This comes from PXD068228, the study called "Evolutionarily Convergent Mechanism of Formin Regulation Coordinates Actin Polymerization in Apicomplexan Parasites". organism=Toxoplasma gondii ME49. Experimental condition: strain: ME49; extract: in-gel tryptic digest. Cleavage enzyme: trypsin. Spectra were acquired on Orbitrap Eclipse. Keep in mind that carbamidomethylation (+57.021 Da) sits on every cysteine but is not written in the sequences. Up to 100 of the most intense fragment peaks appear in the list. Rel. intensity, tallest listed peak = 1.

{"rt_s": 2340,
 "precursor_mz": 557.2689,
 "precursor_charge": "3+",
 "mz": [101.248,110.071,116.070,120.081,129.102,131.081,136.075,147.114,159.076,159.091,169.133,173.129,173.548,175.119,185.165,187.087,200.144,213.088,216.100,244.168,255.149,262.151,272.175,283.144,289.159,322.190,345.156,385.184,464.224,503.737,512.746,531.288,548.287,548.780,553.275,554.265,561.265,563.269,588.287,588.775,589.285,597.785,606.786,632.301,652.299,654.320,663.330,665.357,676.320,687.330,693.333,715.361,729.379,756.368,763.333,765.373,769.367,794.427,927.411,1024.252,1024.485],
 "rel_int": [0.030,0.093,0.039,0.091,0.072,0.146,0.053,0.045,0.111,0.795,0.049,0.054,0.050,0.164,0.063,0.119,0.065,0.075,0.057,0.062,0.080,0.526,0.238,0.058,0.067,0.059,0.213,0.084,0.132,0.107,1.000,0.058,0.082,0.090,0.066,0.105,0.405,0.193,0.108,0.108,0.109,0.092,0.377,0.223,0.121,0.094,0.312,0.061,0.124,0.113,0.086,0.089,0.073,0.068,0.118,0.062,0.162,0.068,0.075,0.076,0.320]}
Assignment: SAWLSTPGTHAPSDSR (prob. 99%)
Precursor error: -0.4 ppm
Intensity explained: 65%
Cleavages seen: 11 of 15
From protein: Endonuclease/exonuclease/phosphatase family protein (TGME49_288800, S8GHE5)
Protein positions: 472-487
Protein's organism: Toxoplasma gondii
Fragment annotation:
110.071: immonium H
131.081: a2+
159.076: b2+
159.091: immonium W
175.119: y1+
262.151: y2+
345.156: b3+
385.184: y7++
464.224: y9++
503.737: y10-H2O++
512.746: y10++
554.265: y11-H2O++
561.265: y5+
563.269: y11++
597.785: y12-H2O++
606.786: y12++
632.301: y6+
654.320: y13-H2O++
663.330: y13++
756.368: y14++
769.367: y7+
1024.485: y10+